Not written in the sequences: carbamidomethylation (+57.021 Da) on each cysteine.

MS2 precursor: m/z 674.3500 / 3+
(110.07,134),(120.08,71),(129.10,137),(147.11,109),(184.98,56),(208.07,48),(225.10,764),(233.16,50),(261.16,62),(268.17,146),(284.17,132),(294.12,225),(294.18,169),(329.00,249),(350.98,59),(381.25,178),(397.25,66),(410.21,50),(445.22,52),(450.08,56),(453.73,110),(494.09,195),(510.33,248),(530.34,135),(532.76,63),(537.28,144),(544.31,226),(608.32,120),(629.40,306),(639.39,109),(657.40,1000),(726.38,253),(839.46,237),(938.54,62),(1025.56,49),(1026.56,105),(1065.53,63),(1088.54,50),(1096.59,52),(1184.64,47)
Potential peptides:
  HSQIAAQ(deam)TSASVLAEELHK 80%
  HSQIAAQTSASVLAEELHK selected as M+1 20%
The extra dalton could be deamidation or an isotope peak.
Protein match: Kinectin (KTN1, Q86UP2) | Protein's organism: Homo sapiens | Neutral mass: 2020.028 Da
Peak identities for the first candidate: [(110.07, "immonium H"), (129.10, "y1-H2O"), (147.11, "y1"), (225.10, "b2"), (284.17, "y2"), (397.25, "y3"), (537.28, "b5"), (608.32, "b6"), (726.38, "y6"), (839.46, "y7"), (938.54, "y8"), (1025.56, "y9"), (1096.59, "y10")]

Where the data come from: The sample was prepared from Homo sapiens. Fragment ions were generated by HCD.